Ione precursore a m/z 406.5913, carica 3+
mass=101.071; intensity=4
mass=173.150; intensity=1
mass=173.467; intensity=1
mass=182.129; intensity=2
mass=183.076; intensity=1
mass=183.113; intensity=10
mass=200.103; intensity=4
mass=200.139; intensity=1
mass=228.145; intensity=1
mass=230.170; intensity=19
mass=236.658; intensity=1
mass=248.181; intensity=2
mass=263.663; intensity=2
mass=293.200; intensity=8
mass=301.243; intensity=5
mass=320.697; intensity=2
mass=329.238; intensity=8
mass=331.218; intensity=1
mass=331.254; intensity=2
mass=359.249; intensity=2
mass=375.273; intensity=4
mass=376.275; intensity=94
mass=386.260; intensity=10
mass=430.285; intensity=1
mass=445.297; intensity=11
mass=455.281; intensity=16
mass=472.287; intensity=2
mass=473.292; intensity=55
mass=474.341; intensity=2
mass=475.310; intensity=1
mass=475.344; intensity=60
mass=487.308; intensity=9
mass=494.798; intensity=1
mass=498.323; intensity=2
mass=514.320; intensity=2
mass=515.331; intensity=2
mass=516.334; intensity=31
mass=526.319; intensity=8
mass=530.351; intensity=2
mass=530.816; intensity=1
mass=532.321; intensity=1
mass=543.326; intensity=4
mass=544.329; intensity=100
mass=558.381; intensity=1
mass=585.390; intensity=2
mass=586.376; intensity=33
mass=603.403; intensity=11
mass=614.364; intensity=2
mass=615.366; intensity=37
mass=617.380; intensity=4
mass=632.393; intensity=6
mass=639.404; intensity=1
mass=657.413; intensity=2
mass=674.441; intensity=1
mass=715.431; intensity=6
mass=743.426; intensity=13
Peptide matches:
  [+229.1629]-VGSAAQVK[+229.1629] - 99%
Modifications: a TMT 6/10/11-plex tag on the N-terminus and a TMT 6/10/11-plex tag on K8; Error: -2.0 ppm; Intensity explained: 86%; Cleavages seen: 7 of 7; Precursor neutral mass: 1216.752 Da; Residues whose order the peaks leave open: none
Peak annotations:
- 101.071: Imm-Q
- 200.103: internal AQ
- 230.170: whole tag
- 301.243: a1
- 329.238: b1
- 359.249: y1-NH3
- 376.275: y1
- 386.260: b2
- 445.297: a3
- 455.281: b3-H2O
- 473.292: b3
- 475.344: y2
- 516.334: a4
- 526.319: b4-H2O
- 544.329: b4
- 585.390: y3-H2O
- 586.376: y3-NH3
- 603.403: y3
- 615.366: b5
- 657.413: y4-NH3
- 674.441: y4
- 715.431: a6
- 743.426: b6

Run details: The sample was sourced from Thermochaetoides thermophila. Sample conditions: strain: CGMCC 3.17990; material: mycelium; medium: CCM medium; time: 3 days growth; temperature: 30, 50 and 55 °C mixed in one TMT set; fraction: 15. Peptides were generated by digestion with trypsin. Note that the data were acquired on Q Exactive Plus with HCD fragmentation.